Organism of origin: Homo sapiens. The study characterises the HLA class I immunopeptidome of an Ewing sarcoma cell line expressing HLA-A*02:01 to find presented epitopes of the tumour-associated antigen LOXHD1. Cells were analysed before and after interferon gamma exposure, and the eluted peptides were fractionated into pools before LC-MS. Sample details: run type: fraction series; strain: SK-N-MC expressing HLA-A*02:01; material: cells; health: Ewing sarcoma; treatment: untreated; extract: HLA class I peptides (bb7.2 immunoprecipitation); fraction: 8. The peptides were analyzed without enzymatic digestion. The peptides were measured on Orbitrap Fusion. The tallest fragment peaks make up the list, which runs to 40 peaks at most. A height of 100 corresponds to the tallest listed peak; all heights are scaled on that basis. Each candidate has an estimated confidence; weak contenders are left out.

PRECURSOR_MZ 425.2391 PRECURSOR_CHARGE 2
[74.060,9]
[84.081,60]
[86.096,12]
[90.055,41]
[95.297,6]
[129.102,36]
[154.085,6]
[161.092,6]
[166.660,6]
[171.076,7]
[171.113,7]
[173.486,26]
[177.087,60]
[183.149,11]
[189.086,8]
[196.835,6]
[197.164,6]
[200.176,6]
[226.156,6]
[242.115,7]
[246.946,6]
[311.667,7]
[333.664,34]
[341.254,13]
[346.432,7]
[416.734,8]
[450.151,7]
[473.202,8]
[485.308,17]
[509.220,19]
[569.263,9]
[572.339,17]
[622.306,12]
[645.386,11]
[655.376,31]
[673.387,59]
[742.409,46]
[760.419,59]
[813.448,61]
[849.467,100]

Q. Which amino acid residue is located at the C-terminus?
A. Alanine [A].

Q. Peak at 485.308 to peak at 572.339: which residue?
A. They sit 87.031 apart, and that matches serine (S) (residue mass 87.032).

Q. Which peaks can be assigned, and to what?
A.
| m/z | ion |
|---|---|
| 90.06 | y1 +A |
| 177.09 | y2 +S |
| 509.22 | y6 |
| 622.31 | y7 +L |
| 341.25 | b3 +KVL |
| 485.31 | b5 +GS |
| 572.34 | b6 +S |
| 673.39 | b7 +T |
| 760.42 | b8 +S |
| 655.38 | b7-H2O |
| 742.41 | b8-H2O |
| 200.18 | a2 |
| 849.47 | precursor |
| 161.09 | int(ST-CO) |
| 171.08 | int(ST-H2O) |
| 171.11 | int(LG) |
| 189.09 | int(ST) |
| 74.06 | Imm-T |
| 84.08 | Imm-K-NH3 |
| 86.10 | Imm-L/I |

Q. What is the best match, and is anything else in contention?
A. KVLGSSTSA
Probability: 99%
Close rivals: none close